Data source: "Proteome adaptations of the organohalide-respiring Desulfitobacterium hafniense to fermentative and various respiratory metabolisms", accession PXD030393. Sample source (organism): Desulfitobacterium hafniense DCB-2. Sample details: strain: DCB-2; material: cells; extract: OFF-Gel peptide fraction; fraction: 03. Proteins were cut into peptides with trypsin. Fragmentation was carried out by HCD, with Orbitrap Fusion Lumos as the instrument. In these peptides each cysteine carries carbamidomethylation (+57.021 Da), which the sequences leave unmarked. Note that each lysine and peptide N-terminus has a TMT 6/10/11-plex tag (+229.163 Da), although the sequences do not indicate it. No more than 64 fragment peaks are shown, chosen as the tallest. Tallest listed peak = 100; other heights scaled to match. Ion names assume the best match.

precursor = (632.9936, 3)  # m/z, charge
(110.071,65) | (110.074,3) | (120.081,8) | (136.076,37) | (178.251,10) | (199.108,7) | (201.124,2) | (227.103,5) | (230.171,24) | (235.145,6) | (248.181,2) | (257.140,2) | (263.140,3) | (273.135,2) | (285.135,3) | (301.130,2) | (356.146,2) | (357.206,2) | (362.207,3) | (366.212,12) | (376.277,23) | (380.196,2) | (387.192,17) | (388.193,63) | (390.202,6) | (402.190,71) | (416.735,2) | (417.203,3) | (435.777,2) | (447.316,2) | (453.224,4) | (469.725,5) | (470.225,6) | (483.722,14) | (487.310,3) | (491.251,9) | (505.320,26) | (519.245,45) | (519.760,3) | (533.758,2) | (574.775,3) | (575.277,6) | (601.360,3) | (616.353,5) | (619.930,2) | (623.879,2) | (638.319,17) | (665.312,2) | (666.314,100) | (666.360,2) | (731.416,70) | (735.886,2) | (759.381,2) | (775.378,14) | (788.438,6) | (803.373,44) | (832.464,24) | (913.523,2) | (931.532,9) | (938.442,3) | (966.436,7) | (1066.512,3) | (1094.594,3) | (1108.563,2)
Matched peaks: 376.28 = y1 +K, 505.32 = y2 +E, 731.42 = y4 +PE, 366.21 = y4++, 832.46 = y5 +T, 416.74 = y5++, 931.53 = y6 +V, 1094.59 = y7 +Y, 390.20 = b1 +C, 519.25 = b2 +E, 666.31 = b3 +F, 803.37 = b4 +H, 402.19 = b4++, 966.44 = b5 +Y, 483.72 = b5++, 487.31 = y2-H2O, 616.35 = y3-H2O, 357.21 = y4-H2O++, 913.52 = y6-H2O, 574.78 = b7-H2O++, 362.21 = a1, 491.25 = a2, 638.32 = a3, 775.38 = a4, 938.44 = a5, 199.11 = int. TP, 201.12 = int. VT, 227.10 = int. PE, 235.15 = int. YV-CO, 257.14 = int. FH-CO, 263.14 = int. YV, 273.14 = int. HY-CO, 285.14 = int. FH, 301.13 = int. HY, 356.15 = int. PEE, 110.07 = Imm-H, 120.08 = Imm-F, 136.08 = Imm-Y, 230.17 = cleaved tag
Sequence: CEFHYVTPEEK
Certainty: 99%
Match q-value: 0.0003; Neutral mass: 1895.959 Da; Stretches of unproven order: P8-E9